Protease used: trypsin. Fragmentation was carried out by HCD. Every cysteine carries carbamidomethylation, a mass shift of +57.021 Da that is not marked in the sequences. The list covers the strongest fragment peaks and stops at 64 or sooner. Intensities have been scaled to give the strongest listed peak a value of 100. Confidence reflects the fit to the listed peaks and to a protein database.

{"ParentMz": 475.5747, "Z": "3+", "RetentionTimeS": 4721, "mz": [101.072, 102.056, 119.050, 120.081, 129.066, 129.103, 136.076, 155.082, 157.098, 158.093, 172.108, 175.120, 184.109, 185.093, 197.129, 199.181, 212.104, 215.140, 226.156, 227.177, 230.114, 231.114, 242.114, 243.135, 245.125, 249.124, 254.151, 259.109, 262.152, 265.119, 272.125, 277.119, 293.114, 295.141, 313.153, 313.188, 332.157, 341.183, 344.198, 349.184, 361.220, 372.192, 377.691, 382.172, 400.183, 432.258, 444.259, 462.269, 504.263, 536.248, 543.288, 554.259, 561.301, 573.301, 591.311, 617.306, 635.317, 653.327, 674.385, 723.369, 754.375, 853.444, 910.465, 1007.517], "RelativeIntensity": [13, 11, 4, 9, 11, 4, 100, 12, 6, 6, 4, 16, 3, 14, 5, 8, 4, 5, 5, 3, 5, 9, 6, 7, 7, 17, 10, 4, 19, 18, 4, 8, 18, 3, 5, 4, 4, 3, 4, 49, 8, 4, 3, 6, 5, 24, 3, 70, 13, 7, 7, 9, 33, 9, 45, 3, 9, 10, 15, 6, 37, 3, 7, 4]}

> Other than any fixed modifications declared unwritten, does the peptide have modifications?
Nope.

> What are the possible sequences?
GATTSPGVYELSSR
Assignment confidence: high, 99%
Other possibilities: none close

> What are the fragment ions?
101.072: a2, 102.056: immonium E, 129.066: b2, 129.103: int(GV-CO), 136.076: immonium Y, 155.082: int(PG), 157.098: int(GV), 158.093: y1-NH3, 175.120: y1, 185.093: int(SP), 212.104: b3-H2O, 215.140: int(EL-CO), 230.114: b3, 242.114: int(SPG), 243.135: int(EL), 245.125: y2-NH3, 254.151: int(PGV), 262.152: y2, 265.119: int(YE-CO), 293.114: int(YE), 313.153: b4-H2O, 332.157: y3-NH3, 341.183: int(SPGV), 349.184: y3, 377.691: y6++, 400.183: b5-H2O, 444.259: y4-H2O, 462.269: y4, 504.263: y9++, 554.259: b7-H2O, 573.301: y5-H2O, 591.311: y5, 653.327: b8-H2O, 754.375: y6, 853.444: y7, 910.465: y8, 1007.517: y9